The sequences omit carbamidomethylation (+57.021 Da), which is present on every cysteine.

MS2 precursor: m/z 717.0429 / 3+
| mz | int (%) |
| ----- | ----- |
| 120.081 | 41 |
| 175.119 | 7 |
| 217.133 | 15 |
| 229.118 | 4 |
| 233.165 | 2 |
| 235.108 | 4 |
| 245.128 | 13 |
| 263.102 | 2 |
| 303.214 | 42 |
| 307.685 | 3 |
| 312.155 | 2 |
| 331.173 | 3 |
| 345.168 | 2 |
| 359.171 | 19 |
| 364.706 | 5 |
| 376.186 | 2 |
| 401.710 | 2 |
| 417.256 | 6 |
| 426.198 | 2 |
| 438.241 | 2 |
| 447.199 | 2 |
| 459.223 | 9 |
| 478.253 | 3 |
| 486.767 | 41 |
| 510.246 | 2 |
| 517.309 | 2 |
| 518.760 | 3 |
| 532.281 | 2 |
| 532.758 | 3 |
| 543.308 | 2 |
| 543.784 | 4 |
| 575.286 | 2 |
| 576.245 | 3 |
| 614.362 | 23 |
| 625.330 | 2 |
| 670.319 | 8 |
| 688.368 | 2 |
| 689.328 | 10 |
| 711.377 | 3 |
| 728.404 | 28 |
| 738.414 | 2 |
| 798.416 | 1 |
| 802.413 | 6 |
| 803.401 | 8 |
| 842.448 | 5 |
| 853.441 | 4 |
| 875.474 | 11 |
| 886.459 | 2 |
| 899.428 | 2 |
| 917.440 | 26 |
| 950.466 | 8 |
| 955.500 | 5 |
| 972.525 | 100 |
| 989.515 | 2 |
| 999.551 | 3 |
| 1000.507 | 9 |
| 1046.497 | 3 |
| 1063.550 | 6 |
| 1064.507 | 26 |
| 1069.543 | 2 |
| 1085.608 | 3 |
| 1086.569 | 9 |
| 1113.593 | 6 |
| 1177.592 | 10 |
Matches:
1. K[+114.0429]GM[+15.9949]ELLDFIPFNPVDKR [99%]
Share of listed intensity explained: 87%; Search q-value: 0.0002; Observed mass: 2148.107 Da; Residues the ladder does not order: K1-M3, V14-D15
Peak labels: 972.525 (y_8); 303.214 (y_2); 486.767 (y_8^2); 120.081 (immonium F); 728.404 (y_6); 917.440 (b_7); 1064.507 (b_8); 614.362 (y_5); 359.171 (internal-PFN); 217.133 (internal-PF-28); 245.128 (internal-PF); 875.474 (y_7); 1177.592 (b_9); 689.328 (b_5); 459.223 (b_7^2); 1000.507 (b_8-64); 670.319 (internal-PFNPVD); 175.119 (y_1); 802.413 (b_6); 1113.593 (b_9-64); 955.500 (y_8-17); 364.706 (y_6^2); 235.108 (internal-DF-28); 853.441 (b_7-64); 229.118 (internal-LD); 478.253 (y_8-17^2); 576.245 (b_4); 307.685 (y_5^2); 1085.608 (y_9); 532.758 (b_8^2); 1046.497 (b_8-18); 401.710 (b_6^2); 312.155 (internal-PVD); 543.308 (y_9^2); 899.428 (b_7-18); 625.330 (b_5-64); 738.414 (b_6-64); 376.186 (internal-LDF); 345.168 (b_5^2); 447.199 (b_3); 263.102 (internal-DF); 426.198 (internal-NPVD); 517.309 (y_4); 438.241 (y_7^2)

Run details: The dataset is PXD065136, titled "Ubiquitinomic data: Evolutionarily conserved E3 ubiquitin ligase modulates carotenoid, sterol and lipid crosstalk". Sample species: Phaffia rhodozyma. Conditions of this sample: strain: CBS 6938; genotype: wild type; material: cells; time: 12 h culture; extract: K-ε-GG ubiquitin remnant peptide enrichment. Enzymatic digestion was performed using trypsin. Precursors were fragmented using HCD; instrument: Q Exactive HF-X.